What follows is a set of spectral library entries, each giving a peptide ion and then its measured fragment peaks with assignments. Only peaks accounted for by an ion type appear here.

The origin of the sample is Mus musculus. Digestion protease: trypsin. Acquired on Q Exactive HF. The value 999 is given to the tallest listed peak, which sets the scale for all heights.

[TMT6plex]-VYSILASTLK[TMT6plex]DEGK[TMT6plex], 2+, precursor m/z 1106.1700
<230.171, 999> <intact tag>
<301.244, 310> <a1+>
<329.239, 417> <b1+>
<376.276, 94> <y1+>
<433.298, 150> <y2+>
<464.309, 48> <a2+>
<473.292, 11> <internal-K[TMT6plex]D>
<492.303, 259> <b2+>
<544.336, 30> <y3-H2O+>
<551.340, 63> <a3+>
<561.324, 90> <b3-H2O+>
<562.341, 245> <y3+>
<579.335, 489> <b3+>
<664.425, 127> <a4+>
<674.410, 102> <b4-H2O+>
<677.368, 105> <y4+>
<692.419, 262> <b4+>
<703.919, 27> <y9++>
<760.460, 10> <y10++>
<777.512, 30> <a5+>
<805.504, 224> <b5+>
<825.498, 37> <b11++>
<876.542, 140> <b6+>
<890.017, 13> <b12++>
<963.577, 53> <b7+>
<1034.629, 100> <y5+>
<1046.608, 41> <b8-H2O+>
<1097.156, 10> <precursor-H2O++>
<1147.707, 59> <y6+>
<1159.689, 27> <b9-H2O+>
<1248.764, 72> <y7+>
<1335.792, 145> <y8+>
<1406.829, 133> <y9+>
<1519.915, 120> <y10+>
<1632.990, 15> <y11+>
<1649.983, 52> <b11+>
<1720.021, 35> <y12+>
<1883.084, 47> <y13+>
How sure: secure, 99%

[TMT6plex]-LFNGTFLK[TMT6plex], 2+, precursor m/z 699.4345
<120.081, 139> <imm F>
<230.171, 999> <intact tag>
<273.120, 12> <internal-NGT>
<306.145, 10> <internal-GTF>
<315.260, 12> <a1+>
<343.255, 54> <b1+>
<376.276, 373> <y1+>
<420.188, 15> <internal-FNGT>
<462.329, 58> <a2+>
<489.362, 129> <y2+>
<490.324, 165> <b2+>
<576.372, 14> <a3+>
<604.367, 108> <b3+>
<619.400, 11> <y3-NH3+>
<636.428, 57> <y3+>
<661.385, 12> <b4+>
<762.435, 91> <b5+>
<794.501, 56> <y5+>
<881.514, 80> <a6+>
<890.530, 12> <y6-H2O+>
<908.541, 107> <y6+>
<909.504, 106> <b6+>
<1022.594, 41> <b7+>
How sure: secure, 99%

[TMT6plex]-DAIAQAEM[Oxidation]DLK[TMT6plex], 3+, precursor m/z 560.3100
<101.071, 49> <imm Q>
<102.055, 31> <imm E>
<200.103, 24> <internal-AQ>
<201.087, 12> <internal-AE>
<230.170, 454> <intact tag>
<345.197, 50> <b1+>
<359.250, 29> <y1-NH3+>
<376.276, 999> <y1+>
<388.239, 34> <a2+>
<416.234, 164> <b2+>
<489.360, 132> <y2+>
<501.324, 48> <a3+>
<529.319, 244> <b3+>
<572.362, 16> <a4+>
<600.356, 166> <b4+>
<604.387, 68> <y3+>
<687.425, 39> <y4-CH4SO+>
<700.419, 23> <a5+>
<728.414, 98> <b5+>
<799.453, 24> <b6+>
<816.467, 17> <y5-CH4SO+>
How sure: secure, 99%

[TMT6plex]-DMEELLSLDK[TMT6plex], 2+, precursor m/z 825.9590
<102.055, 65> <imm E>
<104.053, 23> <imm M>
<201.124, 36> <internal-LS>
<215.140, 25> <internal-EL-CO>
<230.170, 999> <intact tag>
<231.098, 25> <internal-EE-CO>
<241.082, 33> <internal-EE-H2O>
<243.134, 28> <internal-EL>
<259.093, 29> <internal-EE>
<261.091, 31> <internal-ME>
<345.197, 386> <b1+>
<359.248, 22> <y1-NH3+>
<376.276, 742> <y1+>
<390.133, 29> <internal-MEE>
<448.243, 93> <a2+>
<476.238, 110> <b2+>
<491.303, 113> <y2+>
<577.285, 112> <a3+>
<604.388, 104> <y3+>
<605.281, 257> <b3+>
<691.420, 201> <y4+>
<706.329, 184> <a4+>
<734.324, 582> <b4+>
<804.505, 104> <y5+>
<819.410, 95> <a5+>
<847.408, 345> <b5+>
<917.589, 58> <y6+>
<932.498, 37> <a6+>
<960.493, 171> <b6+>
<1019.532, 29> <a7+>
<1029.512, 79> <b7-H2O+>
<1046.633, 33> <y7+>
<1047.527, 85> <b7+>
<1142.596, 25> <b8-H2O+>
<1275.633, 68> <b9+>
<1306.717, 22> <y9+>
How sure: secure, 99%